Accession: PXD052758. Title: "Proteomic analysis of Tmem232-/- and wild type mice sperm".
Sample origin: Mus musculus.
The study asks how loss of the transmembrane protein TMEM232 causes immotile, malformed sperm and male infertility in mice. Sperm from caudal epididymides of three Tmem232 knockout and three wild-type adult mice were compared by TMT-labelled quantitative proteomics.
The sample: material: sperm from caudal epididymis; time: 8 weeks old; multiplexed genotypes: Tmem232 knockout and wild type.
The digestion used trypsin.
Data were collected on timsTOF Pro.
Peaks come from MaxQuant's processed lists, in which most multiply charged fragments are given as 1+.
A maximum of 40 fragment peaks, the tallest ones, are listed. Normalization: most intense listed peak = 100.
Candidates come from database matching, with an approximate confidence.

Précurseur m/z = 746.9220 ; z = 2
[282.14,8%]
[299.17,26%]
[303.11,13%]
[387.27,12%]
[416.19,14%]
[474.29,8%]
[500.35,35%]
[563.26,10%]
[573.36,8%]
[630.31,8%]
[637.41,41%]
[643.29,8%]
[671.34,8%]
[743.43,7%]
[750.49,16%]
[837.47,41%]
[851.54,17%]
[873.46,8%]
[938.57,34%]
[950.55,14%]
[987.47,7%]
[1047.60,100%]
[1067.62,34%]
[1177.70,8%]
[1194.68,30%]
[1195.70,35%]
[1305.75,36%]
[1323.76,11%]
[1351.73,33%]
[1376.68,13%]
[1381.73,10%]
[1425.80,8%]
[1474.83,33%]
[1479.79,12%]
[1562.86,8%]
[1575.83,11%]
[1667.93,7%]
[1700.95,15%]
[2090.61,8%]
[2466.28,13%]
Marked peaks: 474.29 = y_4, 573.36 = y_5 +V, 837.47 = y_7 +TY, 950.55 = y_8 +I, 1047.60 = y_9 +P, 1194.68 = y_10 +F, 299.17 = b_3 +QGI, 282.14 = b_3-NH3
Rank 1: QGIFPITYVDVLK (99%)
Modifications: none; Theoretical neutral mass: 1491.8337 Da; Precursor error: -2.9 ppm; Bonds covered: 6 of 12; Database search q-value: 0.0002; From protein: Sorbin and SH3 domain-containing protein 1 (Sorbs1, Q62417); Precursor neutral mass: 1491.829 Da